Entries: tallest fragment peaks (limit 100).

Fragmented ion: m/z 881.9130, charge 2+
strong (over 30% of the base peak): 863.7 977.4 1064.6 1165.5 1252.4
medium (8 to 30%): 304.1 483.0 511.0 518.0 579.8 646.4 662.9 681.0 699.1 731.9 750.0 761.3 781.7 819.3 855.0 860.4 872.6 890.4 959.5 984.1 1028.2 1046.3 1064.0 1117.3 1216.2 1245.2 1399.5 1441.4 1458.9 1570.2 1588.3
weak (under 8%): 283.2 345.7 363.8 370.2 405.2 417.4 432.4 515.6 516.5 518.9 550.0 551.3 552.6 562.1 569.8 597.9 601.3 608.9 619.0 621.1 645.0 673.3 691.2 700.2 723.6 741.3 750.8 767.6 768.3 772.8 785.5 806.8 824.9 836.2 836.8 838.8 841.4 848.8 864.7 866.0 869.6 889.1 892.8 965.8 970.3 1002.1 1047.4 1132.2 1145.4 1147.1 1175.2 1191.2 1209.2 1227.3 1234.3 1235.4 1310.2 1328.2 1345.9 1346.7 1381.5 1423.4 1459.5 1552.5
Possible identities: {"LSYFSTSSEDQTLER": "secure"}
Formula: C75H115N19O30; Theoretical neutral mass: 1761.8057 Da; Bond coverage: 11 of 14; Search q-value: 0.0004; From protein: Penicillin-binding protein 1A (C8U37_10786, A0A2T5ILL5); Residues the ladder does not order: L1-S2, T12-L13, E14-R15
Identified fragments:
ion	m/z
y2	304.1
b4	511.0
y4	518.0
y4 M+1	518.9
y5	646.4
b6	699.1
y6	761.3
b7-H2O	768.3
y13^2+	781.7
precursor-H2O^2+	872.6
y7	890.4
y8-H2O	959.5
y8	977.4
y9-H2O	1046.3
y9	1064.6
b10	1117.3
y10	1165.5
b11-H2O	1227.3
b11	1245.2
y11	1252.4
y12-H2O	1381.5
y12	1399.5
b13-H2O	1441.4
b13	1459.5

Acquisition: The specimen is from Trichococcus patagoniensis. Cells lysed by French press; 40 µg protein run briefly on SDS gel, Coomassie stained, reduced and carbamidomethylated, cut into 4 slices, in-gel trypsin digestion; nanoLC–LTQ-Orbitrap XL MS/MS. Conditions of this sample: strain: DSM 18806T; material: cells; treatment: growth at 30 °C; extract: French press lysate, in-gel tryptic digest; fraction: gel slice a. The digesting enzyme was trypsin. Fragmentation type: CID. MS2 resolution: low (0.5 m/z tolerance).